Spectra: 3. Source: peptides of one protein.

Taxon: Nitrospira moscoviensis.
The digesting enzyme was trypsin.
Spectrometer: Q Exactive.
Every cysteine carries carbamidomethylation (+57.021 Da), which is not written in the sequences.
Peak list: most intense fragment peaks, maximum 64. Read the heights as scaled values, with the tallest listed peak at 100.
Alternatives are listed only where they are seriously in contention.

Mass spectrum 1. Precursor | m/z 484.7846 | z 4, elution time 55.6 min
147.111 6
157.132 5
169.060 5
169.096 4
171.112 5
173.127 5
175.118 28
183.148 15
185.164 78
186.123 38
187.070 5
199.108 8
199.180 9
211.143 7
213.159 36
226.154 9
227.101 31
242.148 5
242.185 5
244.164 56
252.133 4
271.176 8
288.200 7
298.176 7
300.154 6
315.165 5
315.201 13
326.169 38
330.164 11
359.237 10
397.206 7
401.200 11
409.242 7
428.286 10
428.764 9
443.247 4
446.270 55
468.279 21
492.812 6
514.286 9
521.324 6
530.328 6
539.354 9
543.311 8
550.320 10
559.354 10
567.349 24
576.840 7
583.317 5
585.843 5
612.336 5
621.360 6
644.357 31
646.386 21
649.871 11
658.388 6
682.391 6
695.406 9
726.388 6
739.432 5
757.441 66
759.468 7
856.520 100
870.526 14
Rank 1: KLPEVAGAQ(deam)GKPLSISALR (prob. 98%)
What each peak is: y8 = 856.520, y4 = 446.270, int PEV = 326.169, y1 = 175.118, b5 = 567.349, y6 = 646.386, b4 = 468.279, y13++ = 649.871, y5 = 559.354, y3 = 359.237, b7 = 695.406, a5 = 539.354, y8++ = 428.764, y2-NH3 = 271.176, int PEVA = 397.206, y2 = 288.200, y7 = 759.468, y11-H2O++ = 576.840, int PLS = 298.176, y12++ = 621.360, y9++ = 492.812, int EVA = 300.154, y10++ = 521.324, y11++ = 585.843, int Q(deam)GK = 315.165, b2 = 242.185

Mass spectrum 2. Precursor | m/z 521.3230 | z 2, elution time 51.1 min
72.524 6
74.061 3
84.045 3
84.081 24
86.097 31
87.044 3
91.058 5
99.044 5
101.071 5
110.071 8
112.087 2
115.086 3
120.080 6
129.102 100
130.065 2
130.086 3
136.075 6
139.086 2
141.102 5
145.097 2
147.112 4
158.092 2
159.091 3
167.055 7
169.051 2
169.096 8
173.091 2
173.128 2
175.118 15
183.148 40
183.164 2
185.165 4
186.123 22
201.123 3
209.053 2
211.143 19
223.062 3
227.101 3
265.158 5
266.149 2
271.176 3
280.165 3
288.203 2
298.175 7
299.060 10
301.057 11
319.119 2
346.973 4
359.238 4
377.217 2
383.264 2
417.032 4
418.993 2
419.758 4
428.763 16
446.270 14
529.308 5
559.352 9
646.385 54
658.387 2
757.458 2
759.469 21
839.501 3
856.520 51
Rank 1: GKPLSISALR (prob. 99%)
What each peak is: y6 = 646.385, y8 = 856.520, int PL-CO = 183.148, L/I immonium = 86.097, K-NH3 immonium = 84.081, b2 = 186.123, y7 = 759.469, int PL = 211.143, y8++ = 428.763, y1 = 175.118, y4 = 446.270, y5 = 559.352, b2-NH3 = 169.096, int PLS = 298.175, y8-H2O++ = 419.758, y3 = 359.238, int PLS-H2O = 280.165, y8-NH3 = 839.501, y2-NH3 = 271.176, int LS = 201.123, R-NH3 immonium = 112.087, y1-NH3 = 158.092, y2 = 288.203, int LS-CO = 173.128, b3-NH3 = 266.149

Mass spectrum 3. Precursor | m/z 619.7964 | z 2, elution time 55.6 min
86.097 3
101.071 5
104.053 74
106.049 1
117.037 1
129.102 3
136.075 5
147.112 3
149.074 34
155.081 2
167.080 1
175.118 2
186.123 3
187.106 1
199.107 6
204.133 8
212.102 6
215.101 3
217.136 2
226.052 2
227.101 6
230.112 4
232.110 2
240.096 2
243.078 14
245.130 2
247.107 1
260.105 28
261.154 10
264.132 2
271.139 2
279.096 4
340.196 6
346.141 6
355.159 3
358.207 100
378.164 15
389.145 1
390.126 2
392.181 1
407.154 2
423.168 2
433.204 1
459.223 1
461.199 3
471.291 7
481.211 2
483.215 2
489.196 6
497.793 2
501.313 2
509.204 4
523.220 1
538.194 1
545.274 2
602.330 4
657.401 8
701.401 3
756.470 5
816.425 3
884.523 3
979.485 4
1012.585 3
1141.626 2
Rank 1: MQYDVMIPGGK (prob. 99%)
What each peak is: y4 = 358.207, M immonium = 104.053, b2 = 260.105, int YDV = 378.164, b2-NH3 = 243.078, y3 = 261.154, y2 = 204.133, y5 = 471.291, int DVM = 346.141, int PGG = 212.102, y4-H2O = 340.196, Y immonium = 136.075, Q immonium = 101.071, y6 = 602.330, int YDVM = 509.204, y9 = 979.485, int YD = 279.096, y1-H2O = 129.102, L/I immonium = 86.097, y8 = 816.425, y1 = 147.112, int DV = 215.101, y2-H2O = 186.123, y7 = 701.401, y10-H2O++ = 545.274, a2 = 232.110, int QYD = 407.154, b3 = 423.168, int PG = 155.081, int MI-CO = 217.136, int MI = 245.130, int DVMI = 459.223, y2-NH3 = 187.106, b4 = 538.194

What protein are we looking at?
Uncharacterized protein (NITMOv2_4475, A0A0K2GIZ3).

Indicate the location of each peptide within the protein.
KLPEVAGAQGKPLSISALR (141-159), GKPLSISALR (150-159), MQYDVMIPGGK (192-202).

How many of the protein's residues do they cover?
14%, that is 30 of 218 residues.